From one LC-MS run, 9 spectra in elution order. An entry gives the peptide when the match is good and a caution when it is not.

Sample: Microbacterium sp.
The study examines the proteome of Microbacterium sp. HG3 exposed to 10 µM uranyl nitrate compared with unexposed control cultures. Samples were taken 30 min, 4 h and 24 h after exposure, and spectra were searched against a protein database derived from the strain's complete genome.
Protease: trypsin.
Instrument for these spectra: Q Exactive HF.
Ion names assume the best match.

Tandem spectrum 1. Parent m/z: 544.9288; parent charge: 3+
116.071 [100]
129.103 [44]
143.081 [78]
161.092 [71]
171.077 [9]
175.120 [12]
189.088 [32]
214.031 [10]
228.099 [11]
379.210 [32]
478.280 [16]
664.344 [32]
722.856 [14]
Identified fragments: 161.092 -> a2 | 171.077 -> b2-H2O | 175.120 -> y1 | 189.088 -> b2 | 228.099 -> b3-H2O | 379.210 -> y3 | 478.280 -> y4 | 664.344 -> y6 | 722.856 -> y13^2
Best hit: STGDSHREVGEVFGR
Confidence: good
Lower-ranked matches: none
Modifications: none
Calculated mass: 1631.7652 Da
Error: -0.4 ppm
Cleavages seen: 5 of 14
Stretches of unproven order: S1-T2, G3-V9, G10-E11, F13-G14

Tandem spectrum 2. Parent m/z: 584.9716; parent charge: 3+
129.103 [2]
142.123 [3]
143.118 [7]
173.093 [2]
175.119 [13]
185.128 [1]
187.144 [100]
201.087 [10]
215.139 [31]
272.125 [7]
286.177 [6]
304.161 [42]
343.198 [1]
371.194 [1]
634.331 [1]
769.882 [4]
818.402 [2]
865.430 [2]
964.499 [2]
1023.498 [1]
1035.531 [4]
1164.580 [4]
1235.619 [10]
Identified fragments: 173.093 -> int AE-CO | 175.119 -> y1 | 185.128 -> int LA | 187.144 -> a2 | 201.087 -> int AE | 215.139 -> b2 | 272.125 -> int AEA | 286.177 -> b3 | 304.161 -> y2 | 371.194 -> int AEAV | 634.331 -> y11^2 | 769.882 -> y14^2 | 1023.498 -> y9-NH3
Best hit: TLAEAVQGASIHRDER
Confidence: good
Lower-ranked matches: none
Modifications: none
Calculated mass: 1751.8915 Da
Error: +0.9 ppm
Cleavages seen: 5 of 15
Stretches of unproven order: T1-L2, E4-A5, V6-D14

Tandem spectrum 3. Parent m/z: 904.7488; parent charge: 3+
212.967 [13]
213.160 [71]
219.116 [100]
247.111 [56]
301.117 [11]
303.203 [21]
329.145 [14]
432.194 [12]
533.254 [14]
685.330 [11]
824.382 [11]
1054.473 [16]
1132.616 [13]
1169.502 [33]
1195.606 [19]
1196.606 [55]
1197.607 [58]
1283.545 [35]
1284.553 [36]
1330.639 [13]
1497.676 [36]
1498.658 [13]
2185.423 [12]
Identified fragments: -
Best hit: unidentified

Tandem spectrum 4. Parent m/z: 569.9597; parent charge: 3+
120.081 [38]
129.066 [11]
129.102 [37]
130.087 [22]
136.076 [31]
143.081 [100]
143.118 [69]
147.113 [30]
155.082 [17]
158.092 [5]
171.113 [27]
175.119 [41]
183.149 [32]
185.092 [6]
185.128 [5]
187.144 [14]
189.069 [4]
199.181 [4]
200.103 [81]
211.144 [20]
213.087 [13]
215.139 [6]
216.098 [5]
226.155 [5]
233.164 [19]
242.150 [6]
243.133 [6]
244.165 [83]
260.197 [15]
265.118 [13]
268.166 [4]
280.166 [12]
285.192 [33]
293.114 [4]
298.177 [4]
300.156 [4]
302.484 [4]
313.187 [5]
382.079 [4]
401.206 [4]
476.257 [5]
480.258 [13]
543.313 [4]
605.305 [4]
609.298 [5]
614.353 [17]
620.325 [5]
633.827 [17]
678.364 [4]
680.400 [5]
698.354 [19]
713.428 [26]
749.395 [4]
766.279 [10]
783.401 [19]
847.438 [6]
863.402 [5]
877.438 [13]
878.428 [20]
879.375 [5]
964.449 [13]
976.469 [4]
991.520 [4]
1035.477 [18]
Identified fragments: 120.081 -> immonium F | 143.081 -> b2 | 158.092 -> y1-NH3 | 175.119 -> y1 | 200.103 -> b3 | 242.150 -> int AGL | 285.192 -> a4 | 300.156 -> int GLE | 313.187 -> b4 | 401.206 -> int GLET | 480.258 -> y4 | 609.298 -> y5 | 633.827 -> y11^2 | 698.354 -> y12^2 | 783.401 -> y14^2 | 863.402 -> y7-NH3 | 964.449 -> y8-NH3 | 1035.477 -> y9-NH3
Best hit: AAGLETLATDREFSAR
Confidence: good
Lower-ranked matches: none
Modifications: none
Calculated mass: 1706.8588 Da
Error: -0.9 ppm
Cleavages seen: 7 of 15
Stretches of unproven order: T6-R11, F13-A15

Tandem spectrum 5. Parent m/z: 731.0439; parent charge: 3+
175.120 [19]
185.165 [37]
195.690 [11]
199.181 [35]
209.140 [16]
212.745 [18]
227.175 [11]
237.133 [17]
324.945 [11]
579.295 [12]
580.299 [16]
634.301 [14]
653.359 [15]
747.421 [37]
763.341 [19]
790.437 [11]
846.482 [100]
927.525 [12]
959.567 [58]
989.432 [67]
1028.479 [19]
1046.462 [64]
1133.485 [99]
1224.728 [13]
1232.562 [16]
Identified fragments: 175.120 -> y1 | 634.301 -> y5 | 747.421 -> b7 | 763.341 -> y6 | 846.482 -> b8 | 959.567 -> b9 | 989.432 -> y8 | 1046.462 -> y9 | 1133.485 -> y10 | 1232.562 -> y11
Best hit: EPRPAPVVLVSGPEEVC(+57.02)AER
Confidence: good
Lower-ranked matches: none
Modifications: carbamidomethylation on C17
Calculated mass: 2190.1103 Da
Error: -0.2 ppm
Cleavages seen: 9 of 19
Stretches of unproven order: E1-V7, P13-E14, V16-E19

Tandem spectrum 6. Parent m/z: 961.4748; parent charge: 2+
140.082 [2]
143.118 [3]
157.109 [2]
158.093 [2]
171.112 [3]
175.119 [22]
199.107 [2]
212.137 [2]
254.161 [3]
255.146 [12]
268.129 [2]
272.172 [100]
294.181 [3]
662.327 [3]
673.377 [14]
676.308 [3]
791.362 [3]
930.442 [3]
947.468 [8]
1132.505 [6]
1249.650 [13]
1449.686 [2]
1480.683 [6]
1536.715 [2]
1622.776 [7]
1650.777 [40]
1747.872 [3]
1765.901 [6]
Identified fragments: 143.118 -> a2 | 157.109 -> y1-H2O | 158.093 -> y1-NH3 | 171.112 -> b2 | 175.119 -> y1 | 199.107 -> int PT | 254.161 -> y2-H2O | 255.146 -> y2-NH3 | 272.172 -> y2 | 662.327 -> y5 | 791.362 -> y6 | 930.442 -> y7-NH3 | 947.468 -> y7 | 1132.505 -> y9-NH3 | 1449.686 -> y12-NH3 | 1536.715 -> y13-NH3 | 1622.776 -> a15 | 1650.777 -> b15
Best hit: GIPTSGFLSDRENFEPR
Confidence: good
Lower-ranked matches: none
Modifications: none
Calculated mass: 1920.9330 Da
Error: +1.1 ppm
Cleavages seen: 6 of 16
Stretches of unproven order: G1-I2, P3-D10, N13-E15

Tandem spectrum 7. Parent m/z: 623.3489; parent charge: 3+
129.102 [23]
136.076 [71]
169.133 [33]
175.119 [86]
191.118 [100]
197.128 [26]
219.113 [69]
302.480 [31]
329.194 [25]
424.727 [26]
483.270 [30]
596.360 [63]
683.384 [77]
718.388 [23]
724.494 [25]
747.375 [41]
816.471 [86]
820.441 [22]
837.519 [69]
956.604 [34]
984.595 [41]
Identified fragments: 175.119 -> y1 | 329.194 -> y3 | 683.384 -> y7-CH4SO | 747.375 -> y7 | 820.441 -> y8-CH4SO | 837.519 -> b8 | 956.604 -> a9 | 984.595 -> b9
Best hit: RLLVGALNFHSLM(+15.99)APGR
Confidence: good
Lower-ranked matches: none
Modifications: oxidation on M13
Calculated mass: 1867.0251 Da
Error: -0.1 ppm
Cleavages seen: 5 of 16
Stretches of unproven order: R1-N8, S11-A14, P15-G16

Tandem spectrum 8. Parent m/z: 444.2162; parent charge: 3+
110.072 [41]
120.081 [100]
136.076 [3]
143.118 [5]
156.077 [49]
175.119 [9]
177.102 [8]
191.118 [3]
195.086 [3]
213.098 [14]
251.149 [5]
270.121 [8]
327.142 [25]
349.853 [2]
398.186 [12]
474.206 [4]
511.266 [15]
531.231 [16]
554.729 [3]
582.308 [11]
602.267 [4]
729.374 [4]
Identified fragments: 110.072 -> immonium H | 120.081 -> immonium F | 156.077 -> y1 | 195.086 -> y2-H2O | 213.098 -> y2 | 251.149 -> b2 | 270.121 -> y3 | 327.142 -> y4 | 398.186 -> b3 | 474.206 -> y5 | 511.266 -> b4 | 531.231 -> y6 | 582.308 -> b5 | 602.267 -> y7 | 729.374 -> b6
Best hit: HLM(+15.99)LAFAGFGGGH
Confidence: firm
Lower-ranked matches: none
Modifications: oxidation on M3
Calculated mass: 1329.6288 Da
Error: -1.5 ppm
Cleavages seen: 11 of 12
Stretches of unproven order: H1-L2

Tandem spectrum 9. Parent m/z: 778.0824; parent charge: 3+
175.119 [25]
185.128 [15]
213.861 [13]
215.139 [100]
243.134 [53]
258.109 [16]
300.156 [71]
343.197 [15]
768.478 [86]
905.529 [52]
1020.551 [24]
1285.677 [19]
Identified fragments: 175.119 -> y1 | 185.128 -> int LA | 215.139 -> a2 | 243.134 -> b2 | 258.109 -> int EGA | 300.156 -> b3 | 768.478 -> y8 | 905.529 -> y9 | 1020.551 -> y10 | 1285.677 -> y12
Best hit: LEGAFTLLAMHQDHPGLVVGAR
Confidence: good
Lower-ranked matches: none
Modifications: none
Calculated mass: 2331.2158 Da
Error: +4.1 ppm
Cleavages seen: 7 of 21
Stretches of unproven order: L1-E2, A4-M10, H11-Q12, P15-A21